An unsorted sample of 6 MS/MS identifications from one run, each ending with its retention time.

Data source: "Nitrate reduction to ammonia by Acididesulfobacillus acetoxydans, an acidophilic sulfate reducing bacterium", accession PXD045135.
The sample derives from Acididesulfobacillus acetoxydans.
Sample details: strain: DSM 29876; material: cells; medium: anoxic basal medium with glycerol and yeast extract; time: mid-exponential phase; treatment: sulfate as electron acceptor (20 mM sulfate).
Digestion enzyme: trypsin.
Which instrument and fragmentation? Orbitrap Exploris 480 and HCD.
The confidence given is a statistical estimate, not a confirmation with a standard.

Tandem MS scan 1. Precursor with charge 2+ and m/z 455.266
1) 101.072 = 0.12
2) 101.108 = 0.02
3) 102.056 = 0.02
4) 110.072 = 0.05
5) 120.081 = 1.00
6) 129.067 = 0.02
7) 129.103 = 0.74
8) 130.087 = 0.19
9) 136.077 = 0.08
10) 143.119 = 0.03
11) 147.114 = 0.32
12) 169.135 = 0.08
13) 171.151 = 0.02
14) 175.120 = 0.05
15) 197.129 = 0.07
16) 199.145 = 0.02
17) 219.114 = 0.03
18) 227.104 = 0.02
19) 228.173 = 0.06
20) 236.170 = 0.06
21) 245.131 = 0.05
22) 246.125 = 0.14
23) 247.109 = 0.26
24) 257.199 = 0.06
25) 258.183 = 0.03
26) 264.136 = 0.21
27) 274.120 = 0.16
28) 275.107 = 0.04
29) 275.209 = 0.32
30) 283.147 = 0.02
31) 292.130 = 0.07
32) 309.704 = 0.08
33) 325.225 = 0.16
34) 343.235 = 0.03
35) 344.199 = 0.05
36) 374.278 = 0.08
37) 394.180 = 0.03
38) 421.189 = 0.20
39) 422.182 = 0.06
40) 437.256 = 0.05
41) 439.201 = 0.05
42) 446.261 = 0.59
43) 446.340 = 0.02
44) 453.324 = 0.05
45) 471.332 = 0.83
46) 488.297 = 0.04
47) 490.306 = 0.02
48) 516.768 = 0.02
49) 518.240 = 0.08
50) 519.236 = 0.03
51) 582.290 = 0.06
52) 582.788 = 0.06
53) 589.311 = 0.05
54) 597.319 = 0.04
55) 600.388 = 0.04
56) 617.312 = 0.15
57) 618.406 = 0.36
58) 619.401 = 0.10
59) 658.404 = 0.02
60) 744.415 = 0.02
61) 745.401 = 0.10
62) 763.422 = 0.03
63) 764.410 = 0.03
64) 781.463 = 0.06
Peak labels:
147.114 → y1
275.209 → y2
374.278 → y3
471.332 → y4
236.170 → y4++
618.406 → y5
309.704 → y5++
781.463 → y6
292.130 → b2
439.201 → b3
763.422 → b6
129.103 → y1-H2O
130.087 → y1-NH3
257.199 → y2-H2O
258.183 → y2-NH3
453.324 → y4-H2O
274.120 → b2-H2O
275.107 → b2-NH3
421.189 → b3-H2O
518.240 → b4-H2O
617.312 → b5-H2O
745.401 → b6-H2O
101.072 → a1
264.136 → a2
446.261 → prec-H2O++
169.135 → int(PV-CO)
197.129 → int(PV)
228.173 → int(VK)
245.131 → int(FP)
325.225 → int(PVK)
344.199 → int(FPV)
101.108 → imm. K
120.081 → imm. F
136.077 → imm. Y
Candidate peptides:
* QYFPVKK, 99%
Elution time: 9.6 minutes

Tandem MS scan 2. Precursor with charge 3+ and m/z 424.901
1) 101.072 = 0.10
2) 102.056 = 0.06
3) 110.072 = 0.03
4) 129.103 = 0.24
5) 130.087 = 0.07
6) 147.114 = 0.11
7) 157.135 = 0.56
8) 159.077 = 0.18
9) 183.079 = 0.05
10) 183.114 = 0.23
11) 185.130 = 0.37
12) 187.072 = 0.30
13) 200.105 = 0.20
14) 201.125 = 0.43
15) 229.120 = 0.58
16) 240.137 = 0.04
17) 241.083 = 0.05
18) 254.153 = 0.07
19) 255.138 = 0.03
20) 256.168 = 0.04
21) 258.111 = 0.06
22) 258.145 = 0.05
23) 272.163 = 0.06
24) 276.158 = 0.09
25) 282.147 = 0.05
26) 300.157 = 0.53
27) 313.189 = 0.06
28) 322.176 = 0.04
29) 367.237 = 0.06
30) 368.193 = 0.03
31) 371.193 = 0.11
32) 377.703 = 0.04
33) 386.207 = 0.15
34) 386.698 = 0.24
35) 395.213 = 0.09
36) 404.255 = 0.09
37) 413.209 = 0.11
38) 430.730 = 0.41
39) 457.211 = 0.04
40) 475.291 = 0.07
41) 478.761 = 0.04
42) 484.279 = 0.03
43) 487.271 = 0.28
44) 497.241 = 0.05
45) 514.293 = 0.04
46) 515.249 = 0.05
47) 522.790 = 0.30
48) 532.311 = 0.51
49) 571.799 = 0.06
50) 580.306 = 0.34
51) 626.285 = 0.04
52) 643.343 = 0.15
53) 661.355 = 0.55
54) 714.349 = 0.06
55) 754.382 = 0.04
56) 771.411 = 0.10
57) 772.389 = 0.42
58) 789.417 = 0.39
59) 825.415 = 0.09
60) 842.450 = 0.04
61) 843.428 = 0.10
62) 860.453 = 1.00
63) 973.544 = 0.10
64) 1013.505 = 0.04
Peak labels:
147.114 → y1
276.158 → y2
404.255 → y3
475.291 → y4
532.311 → y5
661.355 → y6
789.417 → y7
395.213 → y7++
860.453 → y8
430.730 → y8++
973.544 → y9
487.271 → y9++
522.790 → y10++
580.306 → y11++
229.120 → b2
300.157 → b3
484.279 → b5
129.103 → y1-H2O
130.087 → y1-NH3
258.145 → y2-H2O
643.343 → y6-H2O
322.176 → y6-H2O++
771.411 → y7-H2O
772.389 → y7-NH3
386.207 → y7-H2O++
386.698 → y7-NH3++
842.450 → y8-H2O
843.428 → y8-NH3
478.761 → y9-NH3++
282.147 → b3-H2O
201.125 → a2
272.163 → a3
157.135 → int(AL-CO)
159.077 → int(DA-CO)
185.130 → int(AL)
187.072 → int(DA)
200.105 → int(AQ)
256.168 → int(ALA)
258.111 → int(QE)
313.189 → int(LAQ)
371.193 → int(DALA)
101.072 → imm. Q
102.056 → imm. E
Candidate peptides:
* LDALAQEGAKEK, 99%
Elution time: 9.2 minutes

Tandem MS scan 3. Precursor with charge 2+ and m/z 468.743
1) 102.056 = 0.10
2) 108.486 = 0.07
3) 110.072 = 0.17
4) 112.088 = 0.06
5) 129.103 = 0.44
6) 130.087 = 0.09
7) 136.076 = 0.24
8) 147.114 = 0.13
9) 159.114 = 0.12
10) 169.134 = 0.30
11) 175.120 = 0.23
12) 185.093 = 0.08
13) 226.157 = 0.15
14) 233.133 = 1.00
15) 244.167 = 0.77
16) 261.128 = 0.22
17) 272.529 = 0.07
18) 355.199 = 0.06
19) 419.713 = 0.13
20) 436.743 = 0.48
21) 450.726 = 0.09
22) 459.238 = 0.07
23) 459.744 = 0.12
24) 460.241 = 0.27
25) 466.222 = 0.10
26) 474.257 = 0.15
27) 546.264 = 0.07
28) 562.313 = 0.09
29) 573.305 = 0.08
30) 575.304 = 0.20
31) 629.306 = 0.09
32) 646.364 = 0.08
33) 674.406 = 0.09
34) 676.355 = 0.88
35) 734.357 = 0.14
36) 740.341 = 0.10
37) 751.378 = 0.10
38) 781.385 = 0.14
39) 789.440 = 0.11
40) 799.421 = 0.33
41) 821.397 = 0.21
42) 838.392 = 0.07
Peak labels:
147.114 → y1
244.167 → y2
474.257 → y4
575.304 → y5
676.355 → y6
789.440 → y7
261.128 → b2
129.103 → y1-H2O
130.087 → y1-NH3
226.157 → y2-H2O
355.199 → y3-H2O
546.264 → b5-H2O
233.133 → a2
436.743 → prec-CH4SO++
102.056 → imm. E
Candidate peptides:
* M(ox)ITTTEPK, 99%
Elution time: 7.0 minutes

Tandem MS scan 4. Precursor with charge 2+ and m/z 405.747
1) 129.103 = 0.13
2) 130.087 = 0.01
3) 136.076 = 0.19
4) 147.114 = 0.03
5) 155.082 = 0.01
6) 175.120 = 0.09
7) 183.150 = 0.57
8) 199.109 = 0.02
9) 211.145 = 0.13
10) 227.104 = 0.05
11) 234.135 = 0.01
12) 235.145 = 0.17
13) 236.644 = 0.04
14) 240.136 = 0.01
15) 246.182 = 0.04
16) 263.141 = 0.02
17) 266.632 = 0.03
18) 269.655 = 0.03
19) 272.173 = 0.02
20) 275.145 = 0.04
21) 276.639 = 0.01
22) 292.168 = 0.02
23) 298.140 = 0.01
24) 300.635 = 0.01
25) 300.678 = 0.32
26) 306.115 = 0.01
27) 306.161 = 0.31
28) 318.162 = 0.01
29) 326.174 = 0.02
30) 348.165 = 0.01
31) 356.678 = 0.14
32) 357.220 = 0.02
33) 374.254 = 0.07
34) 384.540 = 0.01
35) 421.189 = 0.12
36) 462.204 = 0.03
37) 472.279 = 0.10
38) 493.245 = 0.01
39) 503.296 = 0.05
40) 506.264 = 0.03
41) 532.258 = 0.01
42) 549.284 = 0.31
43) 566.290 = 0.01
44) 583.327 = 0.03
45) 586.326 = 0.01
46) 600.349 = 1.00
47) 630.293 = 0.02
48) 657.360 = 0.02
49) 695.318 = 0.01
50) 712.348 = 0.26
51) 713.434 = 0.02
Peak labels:
175.120 → y1
374.254 → y3
503.296 → y4
600.349 → y5
300.678 → y5++
713.434 → y6
357.220 → y6++
211.145 → b2
583.327 → y5-NH3
292.168 → y5-NH3++
183.150 → a2
199.109 → int(PE-CO)
227.104 → int(PE)
298.140 → int(PEA)
Candidate peptides:
* PIPEAKR, 98%
Likely interfering peptide: M(ox)EKGPANPEVK, 3+, precursor 405.87. Ions: y1 147.114, y2 246.182, b4 462.204, y4 472.279, y5 586.326, b6 630.293, y6 657.360
Elution time: 5.8 minutes

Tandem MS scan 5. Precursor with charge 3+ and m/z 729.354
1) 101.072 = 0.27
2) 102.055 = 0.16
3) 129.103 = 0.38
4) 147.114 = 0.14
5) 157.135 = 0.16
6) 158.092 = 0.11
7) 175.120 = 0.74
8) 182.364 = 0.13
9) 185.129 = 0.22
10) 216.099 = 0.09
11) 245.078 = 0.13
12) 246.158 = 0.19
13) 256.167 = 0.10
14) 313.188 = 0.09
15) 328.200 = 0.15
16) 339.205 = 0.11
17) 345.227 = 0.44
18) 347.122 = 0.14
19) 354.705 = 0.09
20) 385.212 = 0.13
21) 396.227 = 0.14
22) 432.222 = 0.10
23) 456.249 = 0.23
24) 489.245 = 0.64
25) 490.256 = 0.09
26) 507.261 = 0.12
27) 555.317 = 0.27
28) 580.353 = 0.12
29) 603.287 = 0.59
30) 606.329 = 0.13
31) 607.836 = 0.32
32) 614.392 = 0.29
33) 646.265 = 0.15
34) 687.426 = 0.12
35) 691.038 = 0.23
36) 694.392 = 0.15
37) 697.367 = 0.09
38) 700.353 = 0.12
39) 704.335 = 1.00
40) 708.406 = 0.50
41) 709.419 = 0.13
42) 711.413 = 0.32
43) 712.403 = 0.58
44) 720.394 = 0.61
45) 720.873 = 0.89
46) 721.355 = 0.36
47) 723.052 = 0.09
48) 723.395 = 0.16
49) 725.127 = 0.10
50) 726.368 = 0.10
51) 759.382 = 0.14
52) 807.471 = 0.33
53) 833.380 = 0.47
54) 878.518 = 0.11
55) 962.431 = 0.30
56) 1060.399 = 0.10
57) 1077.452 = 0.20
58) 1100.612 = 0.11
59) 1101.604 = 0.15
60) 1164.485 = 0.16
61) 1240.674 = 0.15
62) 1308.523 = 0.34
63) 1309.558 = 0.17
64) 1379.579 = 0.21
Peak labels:
175.120 → y1
246.158 → y2
432.222 → y4
489.245 → y5
603.287 → y6
704.335 → y7
833.380 → y8
962.431 → y9
1077.452 → y10
1164.485 → y11
1308.523 → y13
1379.579 → y14
185.129 → b2
313.188 → b3
580.353 → b6
708.406 → b7
807.471 → b8
878.518 → b9
158.092 → y1-NH3
646.265 → y13-NH3++
157.135 → a2
216.099 → int(TN)
245.078 → int(DE)
339.205 → int(PLQ)
347.122 → int(SGSD)
396.227 → int(QGPL)
101.072 → imm. Q
102.055 → imm. E
Candidate peptides:
* IAQGPLQVASGSDEETNGGEAR, 99%
Elution time: 18.3 minutes

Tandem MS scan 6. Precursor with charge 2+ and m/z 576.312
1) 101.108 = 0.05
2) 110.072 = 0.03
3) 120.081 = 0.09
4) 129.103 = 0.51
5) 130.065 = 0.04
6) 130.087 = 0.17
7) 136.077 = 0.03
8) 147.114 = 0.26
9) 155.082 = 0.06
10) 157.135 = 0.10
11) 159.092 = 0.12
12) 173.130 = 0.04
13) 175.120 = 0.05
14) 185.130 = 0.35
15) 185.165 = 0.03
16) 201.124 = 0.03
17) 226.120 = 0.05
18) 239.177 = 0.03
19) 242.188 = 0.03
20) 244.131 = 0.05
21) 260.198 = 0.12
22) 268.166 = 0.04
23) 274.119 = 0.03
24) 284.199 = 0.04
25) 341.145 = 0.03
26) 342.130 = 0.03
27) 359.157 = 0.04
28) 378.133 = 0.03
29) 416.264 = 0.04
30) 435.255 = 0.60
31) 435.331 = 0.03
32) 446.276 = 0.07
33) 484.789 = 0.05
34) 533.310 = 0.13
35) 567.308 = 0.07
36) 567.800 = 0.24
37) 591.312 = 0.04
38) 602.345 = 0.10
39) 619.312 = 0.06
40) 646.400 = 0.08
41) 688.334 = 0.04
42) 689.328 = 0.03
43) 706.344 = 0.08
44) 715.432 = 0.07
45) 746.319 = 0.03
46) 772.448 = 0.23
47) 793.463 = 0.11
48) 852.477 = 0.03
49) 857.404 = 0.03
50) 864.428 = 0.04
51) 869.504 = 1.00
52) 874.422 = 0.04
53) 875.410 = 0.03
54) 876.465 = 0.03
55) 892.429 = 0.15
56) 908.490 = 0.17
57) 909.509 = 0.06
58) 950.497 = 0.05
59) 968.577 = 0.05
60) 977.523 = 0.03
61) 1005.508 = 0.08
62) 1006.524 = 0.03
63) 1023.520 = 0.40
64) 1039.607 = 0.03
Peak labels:
147.114 → y1
260.198 → y2
446.276 → y3
533.310 → y4
646.400 → y5
793.463 → y6
908.490 → y7
1023.520 → y8
244.131 → b2
359.157 → b3
619.312 → b5
706.344 → b6
892.429 → b7
1005.508 → b8
129.103 → y1-H2O
130.087 → y1-NH3
242.188 → y2-H2O
226.120 → b2-H2O
341.145 → b3-H2O
342.130 → b3-NH3
688.334 → b6-H2O
101.108 → a1
591.312 → a5
864.428 → a7
567.308 → prec-H2O++
567.800 → prec-NH3++
173.130 → int(LS-CO)
201.124 → int(LS)
274.119 → int(SW)
378.133 → int(DDF)
120.081 → imm. F
159.092 → imm. W
Candidate peptides:
* KDDFLSWLK, 99%
Likely interfering peptide: LAVPGLWLQR, 2+, precursor 576.85. Ions: y1 175.120, b2 185.130, b3 284.199, y3 416.264, y4 602.345, y5 715.432, y6 772.448, y7 869.504, y8 968.577, y9 1039.607
Elution time: 33.9 minutes